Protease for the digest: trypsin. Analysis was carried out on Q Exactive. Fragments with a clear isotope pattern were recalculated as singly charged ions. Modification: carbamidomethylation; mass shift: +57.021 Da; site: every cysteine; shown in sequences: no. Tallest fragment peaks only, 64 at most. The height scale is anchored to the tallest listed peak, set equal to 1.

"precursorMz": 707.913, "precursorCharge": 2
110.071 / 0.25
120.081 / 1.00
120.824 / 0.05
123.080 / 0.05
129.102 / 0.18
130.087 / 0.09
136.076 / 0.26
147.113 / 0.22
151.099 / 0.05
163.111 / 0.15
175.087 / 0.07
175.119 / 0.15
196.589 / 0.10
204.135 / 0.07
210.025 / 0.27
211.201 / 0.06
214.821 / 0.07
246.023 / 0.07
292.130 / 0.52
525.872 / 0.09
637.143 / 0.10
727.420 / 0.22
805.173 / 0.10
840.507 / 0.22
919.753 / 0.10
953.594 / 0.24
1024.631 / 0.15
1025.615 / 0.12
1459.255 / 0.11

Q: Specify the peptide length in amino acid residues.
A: 14 amino acid residues.

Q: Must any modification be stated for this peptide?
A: No reportable modification.

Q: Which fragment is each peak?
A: imm F 120.081 | y_1-H2O 129.102 | y_1-NH3 130.087 | y_1 147.113 | y_2 204.135 | b_3 292.130 | y_7 727.420 | y_8 840.507 | y_9 953.594 | y_10 1024.631

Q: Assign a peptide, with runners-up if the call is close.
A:
1. SGFVALIGRPNVGK: 99%

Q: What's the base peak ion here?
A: The ion imm F accounts for m/z 120.081: the immonium ion of phenylalanine.

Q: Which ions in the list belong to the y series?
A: y1, y2, y7, y8, y9 and y10.